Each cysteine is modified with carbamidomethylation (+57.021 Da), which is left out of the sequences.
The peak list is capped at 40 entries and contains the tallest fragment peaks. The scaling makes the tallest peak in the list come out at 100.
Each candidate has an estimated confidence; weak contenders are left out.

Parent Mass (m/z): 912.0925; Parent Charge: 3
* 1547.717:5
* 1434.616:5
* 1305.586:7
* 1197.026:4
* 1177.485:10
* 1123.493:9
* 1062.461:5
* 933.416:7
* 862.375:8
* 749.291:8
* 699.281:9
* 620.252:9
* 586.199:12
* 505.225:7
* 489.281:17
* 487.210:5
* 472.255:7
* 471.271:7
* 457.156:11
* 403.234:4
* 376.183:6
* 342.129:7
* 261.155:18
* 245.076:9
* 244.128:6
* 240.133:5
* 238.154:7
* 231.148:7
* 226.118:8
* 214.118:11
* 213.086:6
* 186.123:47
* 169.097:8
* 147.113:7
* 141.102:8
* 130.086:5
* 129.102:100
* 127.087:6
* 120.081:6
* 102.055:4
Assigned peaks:
mz,ion
147.113,y1 +K
261.155,y2 +N
376.183,y3 +D
505.225,y4 +E
620.252,y5 +D
749.291,y6 +E
862.375,y7 +L
933.416,y8 +A
1062.461,y9 +E
1177.485,y10 +D
1305.586,y11 +K
1434.616,y12 +E
1547.717,y13 +L
1123.493,y19 2+
1197.026,y20 2+ +F
214.118,b2 +NV
489.281,b4 +KF
129.102,y1-H2O
130.086,y1-NH3
244.128,y2-NH3
487.210,y4-H2O
471.271,b4-H2O
472.255,b4-NH3
186.123,a2
213.086,internal PD
245.076,internal DE
342.129,internal PDE
457.156,internal PDED
586.199,internal PDEDE
699.281,internal PDEDEI
102.055,E immonium
120.081,F immonium
Peptide call: NVKFPDEDEILEKDEALEDEDNK (99%)
Modifications: none; Formula: C116H180N28O48; Cleavages seen: 16 of 22; Observed mass: 2733.256 Da

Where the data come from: The sample derives from Homo sapiens. Sample conditions: strain: SW480; material: cells; health: colon carcinoma; treatment: KP1339; extract: cytoplasmic fraction; method: Q Exactive shotgun proteomics. The digesting enzyme was trypsin. Frag. method: HCD.